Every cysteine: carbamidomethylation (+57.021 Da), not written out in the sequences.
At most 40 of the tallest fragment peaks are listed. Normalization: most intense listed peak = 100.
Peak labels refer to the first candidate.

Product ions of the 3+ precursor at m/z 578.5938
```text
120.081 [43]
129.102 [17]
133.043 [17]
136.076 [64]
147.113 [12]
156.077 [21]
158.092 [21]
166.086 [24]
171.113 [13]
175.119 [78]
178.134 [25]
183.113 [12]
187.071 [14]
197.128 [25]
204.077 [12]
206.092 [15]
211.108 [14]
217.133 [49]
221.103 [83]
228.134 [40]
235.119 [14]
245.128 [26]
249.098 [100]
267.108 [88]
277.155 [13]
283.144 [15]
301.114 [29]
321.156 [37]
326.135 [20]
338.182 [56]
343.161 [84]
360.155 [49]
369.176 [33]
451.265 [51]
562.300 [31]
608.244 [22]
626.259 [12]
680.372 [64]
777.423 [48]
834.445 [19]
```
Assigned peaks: b2-H2O (249.098) | b2 (267.108) | y1 (175.119) | y5 (680.372) | Imm-Y (136.076) | y2 (338.182) | y3 (451.265) | int PFD (360.155) | int PF-CO (217.133) | y6 (777.423) | Imm-F (120.081) | y2-NH3 (321.156) | y4-NH3 (562.300) | int PF (245.128) | b5-H2O (608.244) | y1-NH3 (158.092) | y7 (834.445) | Imm-C(cam) (133.043) | int HP (235.119) | int IY (277.155) | b5 (626.259)
Assignment: EHPFDCNGPTQIYR
Posterior probability: 0.99
Modified residues: only the fixed ones
Precursor mass error: -1.8 ppm
Share of listed intensity explained: 64%
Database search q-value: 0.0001
Protein: Low specificity L-threonine aldolase (GLY1, P37303)
Organism: Saccharomyces cerevisiae
Observed mass: 1732.760 Da

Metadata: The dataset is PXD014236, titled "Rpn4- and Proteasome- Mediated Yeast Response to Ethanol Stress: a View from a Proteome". The biological source of the sample is Saccharomyces cerevisiae. Recorded for this sample: medium: YPD. Digestion enzyme: trypsin. Data were collected on Q Exactive HF.